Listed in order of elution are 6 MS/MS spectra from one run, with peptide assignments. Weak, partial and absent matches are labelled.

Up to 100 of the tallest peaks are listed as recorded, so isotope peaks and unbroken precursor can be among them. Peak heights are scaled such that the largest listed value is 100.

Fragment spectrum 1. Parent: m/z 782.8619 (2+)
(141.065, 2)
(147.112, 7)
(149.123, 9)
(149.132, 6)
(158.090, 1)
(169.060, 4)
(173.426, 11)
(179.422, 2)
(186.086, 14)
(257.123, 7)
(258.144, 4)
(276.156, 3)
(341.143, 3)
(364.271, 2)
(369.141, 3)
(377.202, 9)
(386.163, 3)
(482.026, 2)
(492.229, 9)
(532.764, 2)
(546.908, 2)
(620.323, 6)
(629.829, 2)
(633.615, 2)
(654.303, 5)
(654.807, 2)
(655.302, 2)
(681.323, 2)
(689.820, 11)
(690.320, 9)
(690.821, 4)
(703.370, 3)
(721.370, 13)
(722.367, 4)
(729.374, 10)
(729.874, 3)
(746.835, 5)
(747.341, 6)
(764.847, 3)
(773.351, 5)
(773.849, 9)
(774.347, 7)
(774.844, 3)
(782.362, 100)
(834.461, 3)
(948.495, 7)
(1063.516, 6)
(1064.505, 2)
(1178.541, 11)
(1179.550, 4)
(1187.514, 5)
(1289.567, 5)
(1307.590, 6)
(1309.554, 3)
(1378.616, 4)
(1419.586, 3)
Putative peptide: ANAEDDNITKDTEK isolated at M+1
Assignment confidence: secure, 99%
Other candidates: none
Measured neutral mass: 1563.709 Da (M+1 peak)
Marked peaks: p^2+ at 782.362; b2 at 186.086; y6 at 721.370; y10 at 1178.541; y12^2+ at 689.820; y3 at 377.202; y12^2+ isotope at 690.320; p-NH3^2+ at 773.849; y4 at 492.229; b3 at 257.123; y8 at 948.495; p-NH3^2+ isotope at 774.347; y1 at 147.112; y9 at 1063.516; y11 at 1307.590; y5 at 620.323; y13^2+ isotope at 747.341; y11^2+ at 654.303; y11-H2O at 1289.567; p-H2O^2+ at 773.351; y13^2+ at 746.835; b11 at 1187.514; y12^2+ 2nd isotope at 690.821; b2-NH3 at 169.060; y12 at 1378.616; y2-H2O at 258.144; y6 isotope at 722.367; y10 isotope at 1179.550; b4 at 386.163; p-NH3^2+ 2nd isotope at 774.844; y7 at 834.461; y6-H2O at 703.370; b4-NH3 at 369.141; y2 at 276.156; y11^2+ isotope at 654.807; a2 at 158.090

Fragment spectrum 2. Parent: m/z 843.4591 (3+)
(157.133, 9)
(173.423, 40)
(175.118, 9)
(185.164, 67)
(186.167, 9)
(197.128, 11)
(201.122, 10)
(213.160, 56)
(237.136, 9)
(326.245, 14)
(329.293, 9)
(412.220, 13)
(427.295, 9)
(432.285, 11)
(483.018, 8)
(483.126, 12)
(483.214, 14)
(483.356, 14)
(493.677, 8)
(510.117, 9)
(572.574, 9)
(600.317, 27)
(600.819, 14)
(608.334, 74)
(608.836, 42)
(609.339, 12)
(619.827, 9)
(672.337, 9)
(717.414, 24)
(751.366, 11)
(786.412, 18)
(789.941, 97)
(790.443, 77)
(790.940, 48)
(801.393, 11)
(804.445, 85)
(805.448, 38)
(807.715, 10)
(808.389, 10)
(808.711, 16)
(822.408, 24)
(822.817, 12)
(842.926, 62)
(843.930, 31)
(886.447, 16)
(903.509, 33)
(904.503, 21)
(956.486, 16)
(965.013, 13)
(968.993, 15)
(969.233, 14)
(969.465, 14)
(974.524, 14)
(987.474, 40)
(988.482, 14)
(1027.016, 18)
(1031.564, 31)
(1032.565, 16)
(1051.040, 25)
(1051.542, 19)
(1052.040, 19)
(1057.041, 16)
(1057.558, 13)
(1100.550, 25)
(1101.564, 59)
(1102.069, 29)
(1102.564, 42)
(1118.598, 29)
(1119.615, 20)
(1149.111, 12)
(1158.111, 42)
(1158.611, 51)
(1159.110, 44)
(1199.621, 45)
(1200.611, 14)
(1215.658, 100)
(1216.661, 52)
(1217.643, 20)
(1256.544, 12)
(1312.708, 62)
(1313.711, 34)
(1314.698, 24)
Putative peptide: VIITGDQTQKDLPSGAVSGLDTALK isolated at M+1
Assignment confidence: secure, 99%
Other candidates: none
Taxon: Enterocloster hominis
Measured neutral mass: 2527.355 Da (M+1 peak)
Marked peaks: y13 at 1215.658; y8 at 804.445; y13^2+ at 608.334; a2 at 185.164; b12 at 1312.708; y22^2+ at 1101.564; b2 at 213.160; y13 isotope at 1216.661; y23^2+ isotope at 1158.611; b11 at 1199.621; y23^2+ 2nd isotope at 1159.110; y13^2+ isotope at 608.836; y23^2+ at 1158.111; y22^2+ 2nd isotope at 1102.564; y8 isotope at 805.448; b12 isotope at 1313.711; y9 at 903.509; y11 at 1031.564; y12 at 1118.598; y22^2+ isotope at 1102.069; b11^2+ at 600.317; y21^2+ at 1051.040; y7 at 717.414; y21^2+ isotope at 1051.542; y21^2+ 2nd isotope at 1052.040; y11 isotope at 1032.565; b9 at 956.486; b3 at 326.245; b11^2+ isotope at 600.819; y19^2+ at 965.013; int PSGAV at 412.220; y23-H2O^2+ at 1149.111; y13^2+ 2nd isotope at 609.339; y4 at 432.285; a2 isotope at 186.167; b4 at 427.295

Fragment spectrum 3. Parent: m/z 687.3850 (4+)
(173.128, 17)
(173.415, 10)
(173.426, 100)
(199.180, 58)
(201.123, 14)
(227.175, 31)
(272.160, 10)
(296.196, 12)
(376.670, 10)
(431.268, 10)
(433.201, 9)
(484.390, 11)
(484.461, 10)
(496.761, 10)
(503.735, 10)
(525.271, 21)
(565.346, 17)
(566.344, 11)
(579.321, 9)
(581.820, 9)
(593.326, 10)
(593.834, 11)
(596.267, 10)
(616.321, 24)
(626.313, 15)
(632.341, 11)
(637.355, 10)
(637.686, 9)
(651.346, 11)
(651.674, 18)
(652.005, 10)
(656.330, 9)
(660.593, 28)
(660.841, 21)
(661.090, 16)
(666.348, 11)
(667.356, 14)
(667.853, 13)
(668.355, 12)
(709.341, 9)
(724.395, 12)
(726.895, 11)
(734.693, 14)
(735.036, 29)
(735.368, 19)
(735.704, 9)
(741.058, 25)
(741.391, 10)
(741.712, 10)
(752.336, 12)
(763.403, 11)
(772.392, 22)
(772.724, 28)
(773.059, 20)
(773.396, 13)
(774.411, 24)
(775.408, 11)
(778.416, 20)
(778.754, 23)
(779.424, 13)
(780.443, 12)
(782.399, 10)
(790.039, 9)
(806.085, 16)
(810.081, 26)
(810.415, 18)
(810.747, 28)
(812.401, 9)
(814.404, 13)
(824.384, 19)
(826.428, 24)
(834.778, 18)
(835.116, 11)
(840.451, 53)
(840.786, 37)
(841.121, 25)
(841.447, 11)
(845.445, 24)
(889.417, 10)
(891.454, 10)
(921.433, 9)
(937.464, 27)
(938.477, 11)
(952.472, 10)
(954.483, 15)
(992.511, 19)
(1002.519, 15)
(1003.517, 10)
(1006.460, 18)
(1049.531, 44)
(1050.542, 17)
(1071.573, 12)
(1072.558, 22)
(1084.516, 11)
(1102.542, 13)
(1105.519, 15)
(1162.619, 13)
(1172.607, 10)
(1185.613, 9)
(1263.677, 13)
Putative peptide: LLSVLSTKENVNLATLGFAEENVRK isolated at M+1
Assignment confidence: probable, 90%
Other candidates: none
Measured neutral mass: 2745.511 Da (M+1 peak)
Marked peaks: a2 at 199.180; y23^3+ at 840.451; y9 at 1049.531; y23^3+ isotope at 840.786; b2 at 227.175; y23^3+ 2nd isotope at 841.121; y6 at 774.411; y7 at 845.445; y21^3+ isotope at 778.754; y9^2+ at 525.271; y21^3+ at 778.416; y8 at 992.511; y9 isotope at 1050.542; y10 at 1162.619; y11 at 1263.677; y13^2+ at 724.395; b3-H2O at 296.196; y11^2+ at 632.341; y6 isotope at 775.408; int TLG at 272.160; y8^2+ at 496.761; b22^2+ at 1172.607; y10^2+ at 581.820

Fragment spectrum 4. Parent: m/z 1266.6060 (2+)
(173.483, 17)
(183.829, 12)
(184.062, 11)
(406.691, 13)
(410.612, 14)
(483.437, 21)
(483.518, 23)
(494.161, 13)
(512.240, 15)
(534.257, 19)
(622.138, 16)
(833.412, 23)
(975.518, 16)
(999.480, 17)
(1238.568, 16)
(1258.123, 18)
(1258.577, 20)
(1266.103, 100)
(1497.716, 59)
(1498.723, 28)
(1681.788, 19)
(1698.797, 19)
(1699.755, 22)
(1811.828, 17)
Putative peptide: IYQEWLSNPYFDEATKEELR isolated at M+1
Assignment confidence: uncertain, 60%
Other candidates: anything else (uncertain, 40%)
Measured neutral mass: 2531.197 Da (M+1 peak)
Marked peaks: p^2+ at 1266.103; y12 at 1497.716; y12 isotope at 1498.723; b6 at 833.412; b4 at 534.257; y14 at 1698.797; y14-NH3 at 1681.788; y16^2+ at 999.480; y8 at 975.518

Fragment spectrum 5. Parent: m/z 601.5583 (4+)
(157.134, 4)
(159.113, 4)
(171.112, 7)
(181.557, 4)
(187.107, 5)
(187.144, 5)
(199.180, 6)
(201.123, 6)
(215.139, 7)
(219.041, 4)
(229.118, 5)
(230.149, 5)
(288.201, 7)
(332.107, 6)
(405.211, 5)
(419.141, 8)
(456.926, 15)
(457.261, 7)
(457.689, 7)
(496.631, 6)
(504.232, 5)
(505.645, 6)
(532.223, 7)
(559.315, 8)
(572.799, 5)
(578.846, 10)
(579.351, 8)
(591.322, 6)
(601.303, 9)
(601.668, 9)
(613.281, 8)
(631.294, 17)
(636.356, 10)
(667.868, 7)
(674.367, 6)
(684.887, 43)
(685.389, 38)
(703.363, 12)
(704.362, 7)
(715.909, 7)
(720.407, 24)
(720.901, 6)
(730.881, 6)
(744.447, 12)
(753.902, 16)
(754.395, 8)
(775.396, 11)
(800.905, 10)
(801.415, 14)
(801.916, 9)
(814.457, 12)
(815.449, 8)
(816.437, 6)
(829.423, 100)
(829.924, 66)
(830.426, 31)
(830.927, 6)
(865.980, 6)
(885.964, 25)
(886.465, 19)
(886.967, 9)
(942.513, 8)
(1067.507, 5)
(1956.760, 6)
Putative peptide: VSDDTLIGC[+58.0055]APDITKHFIELR isolated at M+2
Assignment confidence: probable, 90%
Other candidates: none
Taxon: [Clostridium] asparagiforme
Measured neutral mass: 2402.204 Da (M+2 peak)
Marked peaks: y14^2+ at 829.423; y14^2+ isotope at 829.924; y11^2+ at 684.887; y11^2+ isotope at 685.389; y14^2+ 2nd isotope at 830.426; y15^2+ at 885.964; y12^2+ at 720.407; y15^2+ isotope at 886.465; b6 at 631.294; y11^3+ at 456.926; y6 at 814.457; y9^2+ at 578.846; y10^2+ at 636.356; y13^2+ at 800.905; y15^2+ 2nd isotope at 886.967; b6-H2O at 613.281; y16^2+ at 942.513; y9^2+ isotope at 579.351; int SDDT at 419.141; int IG at 171.112; y2 at 288.201; int TL at 215.139; y11^3+ isotope at 457.261; y14^2+ 3rd isotope at 830.927; int DI-CO at 201.123; int DDT at 332.107; int TL-CO at 187.144; b2 at 187.107; int TK at 230.149; int DI at 229.118; a2 at 159.113

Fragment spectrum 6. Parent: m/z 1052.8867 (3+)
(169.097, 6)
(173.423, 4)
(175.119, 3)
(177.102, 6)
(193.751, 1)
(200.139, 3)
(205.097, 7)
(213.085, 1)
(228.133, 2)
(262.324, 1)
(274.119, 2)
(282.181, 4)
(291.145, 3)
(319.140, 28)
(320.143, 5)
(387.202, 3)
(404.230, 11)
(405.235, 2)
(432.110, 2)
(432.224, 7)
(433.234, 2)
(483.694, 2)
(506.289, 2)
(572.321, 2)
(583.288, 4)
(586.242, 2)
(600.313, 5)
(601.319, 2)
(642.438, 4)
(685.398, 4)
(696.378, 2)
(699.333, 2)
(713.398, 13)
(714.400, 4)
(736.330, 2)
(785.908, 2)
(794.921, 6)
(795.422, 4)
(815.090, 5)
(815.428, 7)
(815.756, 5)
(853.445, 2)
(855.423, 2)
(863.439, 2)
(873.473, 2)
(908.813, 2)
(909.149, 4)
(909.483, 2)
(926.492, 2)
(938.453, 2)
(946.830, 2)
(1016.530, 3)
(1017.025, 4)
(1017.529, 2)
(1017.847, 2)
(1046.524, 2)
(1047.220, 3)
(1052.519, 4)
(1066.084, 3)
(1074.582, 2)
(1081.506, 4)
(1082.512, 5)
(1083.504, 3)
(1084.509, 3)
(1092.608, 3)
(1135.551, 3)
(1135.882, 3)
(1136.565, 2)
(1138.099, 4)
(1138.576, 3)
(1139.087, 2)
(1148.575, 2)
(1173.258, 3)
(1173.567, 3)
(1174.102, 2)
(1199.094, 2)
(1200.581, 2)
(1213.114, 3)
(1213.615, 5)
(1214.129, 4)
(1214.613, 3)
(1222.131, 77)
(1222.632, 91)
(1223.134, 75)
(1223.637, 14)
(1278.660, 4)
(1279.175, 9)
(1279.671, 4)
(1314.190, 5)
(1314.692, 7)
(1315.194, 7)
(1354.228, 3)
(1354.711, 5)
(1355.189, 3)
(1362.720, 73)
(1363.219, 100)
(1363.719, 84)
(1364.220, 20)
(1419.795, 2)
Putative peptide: GFNLPAIPAGSVSAEGVPLGNDFTSDVLVRR isolated at M+1
Assignment confidence: probable, 90%
Other candidates: none
Taxon: [Clostridium] asparagiforme
Measured neutral mass: 3155.638 Da (M+1 peak)
Marked peaks: y27^2+ isotope at 1363.219; y24^2+ isotope at 1222.632; y27^2+ 2nd isotope at 1363.719; y24^2+ at 1222.131; y24^2+ 2nd isotope at 1223.134; y27^2+ at 1362.720; b3 at 319.140; y27^2+ 3rd isotope at 1364.220; y24^2+ 3rd isotope at 1223.637; b7 at 713.398; a4 at 404.230; b4 at 432.224; y26^2+ isotope at 1314.692; b2 at 205.097; y26^2+ 2nd isotope at 1315.194; a2 at 177.102; int PA at 169.097; y14^2+ at 794.921; y26^2+ at 1314.190; b3 isotope at 320.143; y24-NH3^2+ at 1213.615; b6 at 600.313; y19^2+ isotope at 1017.025; a7 at 685.398; b7 isotope at 714.400; y14^2+ isotope at 795.422; y5 at 642.438; b6-NH3 at 583.288; int LPA at 282.181; y1 at 175.119; y9 at 1092.608; a3 at 291.145; int NL-CO at 200.139; y19^2+ at 1016.530; y24-H2O^2+ at 1213.114; y19^2+ 2nd isotope at 1017.529; b6 isotope at 601.319; a6 at 572.321; a4 isotope at 405.235; int NL at 228.133

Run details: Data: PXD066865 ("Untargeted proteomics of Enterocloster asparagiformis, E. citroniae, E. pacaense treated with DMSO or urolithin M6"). Sample details: material: cell lysate; treatment: vehicle (DMSO); time: 4 h. Digestion was done with trypsin. Spectra from Orbitrap Fusion.